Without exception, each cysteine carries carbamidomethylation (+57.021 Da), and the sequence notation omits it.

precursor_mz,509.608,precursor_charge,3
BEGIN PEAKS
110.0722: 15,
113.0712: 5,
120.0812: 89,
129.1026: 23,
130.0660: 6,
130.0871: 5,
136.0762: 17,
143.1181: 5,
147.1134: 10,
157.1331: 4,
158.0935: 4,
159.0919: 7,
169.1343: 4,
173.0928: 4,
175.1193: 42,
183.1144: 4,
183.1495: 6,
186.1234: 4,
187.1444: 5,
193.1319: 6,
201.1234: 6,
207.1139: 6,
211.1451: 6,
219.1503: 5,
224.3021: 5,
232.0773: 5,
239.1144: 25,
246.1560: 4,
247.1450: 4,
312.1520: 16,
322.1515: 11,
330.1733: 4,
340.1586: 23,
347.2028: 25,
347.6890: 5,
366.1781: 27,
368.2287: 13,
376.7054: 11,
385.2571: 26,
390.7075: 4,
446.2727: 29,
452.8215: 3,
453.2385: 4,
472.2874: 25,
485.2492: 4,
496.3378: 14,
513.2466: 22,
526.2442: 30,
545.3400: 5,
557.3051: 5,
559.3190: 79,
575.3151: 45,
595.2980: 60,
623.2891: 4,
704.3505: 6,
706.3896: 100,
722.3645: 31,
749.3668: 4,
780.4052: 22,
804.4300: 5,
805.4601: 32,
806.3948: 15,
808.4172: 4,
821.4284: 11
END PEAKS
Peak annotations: immonium H = 110.07, immonium F = 120.08, y(1)-NH3 = 158.09, immonium W = 159.09, y(1) = 175.12, int. PI-CO = 183.15, y(3) 2+ = 193.13, int. PI = 211.15, int. VF-CO = 219.15, b(2) = 239.11, int. VF = 247.15, b(5) 2+ = 312.15, b(3)-H2O = 322.15, b(3) = 340.16, y(3)-NH3 = 368.23, y(3) = 385.26, y(4) = 472.29, b(4) = 526.24, y(5) = 559.32, a(5) = 595.30, b(5) = 623.29, b(6)-H2O = 704.35, y(6) = 706.39, b(6) = 722.36, y(7) = 805.46, b(7) = 821.43
Candidate peptides: {"THTWPVVFSSPIR": "99%"}
Mods: none
Elemental formula: C72H107N19O18
Monoisotopic mass: 1525.8041 Da
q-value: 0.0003
Observed mass: 1525.802 Da
Termini: one end was not made by the enzyme
Residues whose order the peaks leave open: T1-H2, P11-I12

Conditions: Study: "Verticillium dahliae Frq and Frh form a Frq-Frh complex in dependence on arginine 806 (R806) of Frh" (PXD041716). Source species: Verticillium dahliae JR2. Proteins were proteolysed with trypsin. Acquired on Q Exactive HF. Fragments with a clear isotope pattern were recalculated as singly charged ions.